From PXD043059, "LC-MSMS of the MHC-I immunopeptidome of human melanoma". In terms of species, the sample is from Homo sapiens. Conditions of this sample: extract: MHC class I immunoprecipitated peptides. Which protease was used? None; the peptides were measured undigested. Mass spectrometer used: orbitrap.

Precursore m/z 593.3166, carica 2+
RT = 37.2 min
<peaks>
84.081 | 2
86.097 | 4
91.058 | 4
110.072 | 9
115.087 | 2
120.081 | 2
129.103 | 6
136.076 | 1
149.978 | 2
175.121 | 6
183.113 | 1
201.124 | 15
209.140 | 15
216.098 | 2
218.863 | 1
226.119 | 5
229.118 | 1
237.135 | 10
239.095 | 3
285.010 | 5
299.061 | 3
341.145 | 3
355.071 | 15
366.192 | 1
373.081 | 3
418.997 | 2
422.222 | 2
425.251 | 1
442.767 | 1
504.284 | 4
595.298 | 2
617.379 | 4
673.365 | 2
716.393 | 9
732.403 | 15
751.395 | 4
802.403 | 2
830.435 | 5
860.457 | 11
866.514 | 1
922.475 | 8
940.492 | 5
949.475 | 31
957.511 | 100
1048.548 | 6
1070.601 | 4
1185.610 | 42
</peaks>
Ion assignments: 175.121 (y1 +R), 504.284 (y4 +SNK), 617.379 (y5 +I), 732.403 (y6 +D), 860.457 (y7 +Q), 957.511 (y8 +P), 1070.601 (y9 +L), 229.118 (b2 +DL), 422.222 (y7-NH3^2), 940.492 (y8-NH3), 201.124 (a2), 226.119 (int PQ), 341.145 (int PQD), 84.081 (imm. K-NH3), 86.097 (imm. L/I)
Best hit: DLPQDISNKR (confident, 99%)
Mods: none | Theoretical neutral mass: 1184.6149 Da | Bond coverage: 7 of 9 | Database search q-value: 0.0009 | Protein: G patch domain-containing protein 2 (GPATCH2, Q9NW75) | Species: Homo sapiens | Precursor neutral mass: 1184.619 Da | Stretches of unproven order: S7-K9
Another precursor seems to contribute: HVFESNPSIR [z=2] - 237.135 (b2), 673.365 (y6), 802.403 (y7), 949.475 (y8), 1048.548 (y9)